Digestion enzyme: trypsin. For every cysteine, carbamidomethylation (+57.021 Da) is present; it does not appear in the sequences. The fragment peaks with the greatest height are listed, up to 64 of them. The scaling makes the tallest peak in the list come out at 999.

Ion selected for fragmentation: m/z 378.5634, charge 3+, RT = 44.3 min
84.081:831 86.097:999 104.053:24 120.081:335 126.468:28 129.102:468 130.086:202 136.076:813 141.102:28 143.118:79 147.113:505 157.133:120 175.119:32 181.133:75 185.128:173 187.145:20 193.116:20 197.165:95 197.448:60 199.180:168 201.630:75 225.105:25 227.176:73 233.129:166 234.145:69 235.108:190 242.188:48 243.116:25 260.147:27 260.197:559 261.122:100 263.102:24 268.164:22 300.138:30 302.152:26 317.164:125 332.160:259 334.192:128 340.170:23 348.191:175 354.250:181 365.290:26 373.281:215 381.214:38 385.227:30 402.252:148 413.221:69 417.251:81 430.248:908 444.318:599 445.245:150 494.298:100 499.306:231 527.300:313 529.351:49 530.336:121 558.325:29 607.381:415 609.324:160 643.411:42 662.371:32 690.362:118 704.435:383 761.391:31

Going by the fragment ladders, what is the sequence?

Precursor record: m/z 378.5634 | charge 3+ | neutral mass 1132.668 Da.

Beginning at water plus a proton (19.018), read the y ions from the C-terminus:
y1 147.113: +128.095 = K
y2 260.197: +113.084 = L/I
y3 373.281: +113.084 = L/I
y4 444.318: +71.037 = A
y5 607.381: +163.063 = Y
y6 704.435: +97.054 = P
MH+ exceeds the last y ion by 429.24, corresponding to a stretch that the mass alone does not identify

b ladder as read from the N-terminus, with a proton (1.007) as the base:
b 317.164: +316.157 = a stretch that the mass alone does not identify
b 430.248: +113.084 = L/I
b 527.300: +97.052 = P
b 690.362: +163.062 = Y

Putting the steps together: [gap 316.157]LPYALLK. This is not a full sequence. Any L could be I.

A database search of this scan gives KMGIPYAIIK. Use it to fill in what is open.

316.157 = KMG (calculated 316.157)
Total: 1132.668 Da calculated, 1132.668 Da from the precursor.

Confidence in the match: 0.99
Fragment assignments: 147.113: y1 | 260.197: y2 | 373.281: y3 | 187.145: y3²⁺ | 444.318: y4 | 607.381: y5 | 704.435: y6 | 317.164: b3 | 430.248: b4 | 527.300: b5 | 690.362: b6 | 129.102: y1-H2O | 130.086: y1-NH3 | 242.188: y2-H2O | 243.116: b2-NH3 | 300.138: b3-NH3 | 413.221: b4-NH3 | 402.252: a4 | 499.306: a5 | 662.371: a6 | 157.133: int. AI-CO | 185.128: int. AI | 199.180: int. II-CO | 227.176: int. II | 233.129: int. PY-CO | 235.108: int. YA | 261.122: int. PY | 268.164: int. GIP | 302.152: int. MGI | 332.160: int. PYA | 348.191: int. YAI | 445.245: int. IPYA | 558.325: int. PYAII | 84.081: immonium K-NH3 | 86.097: immonium L/I | 104.053: immonium M | 136.076: immonium Y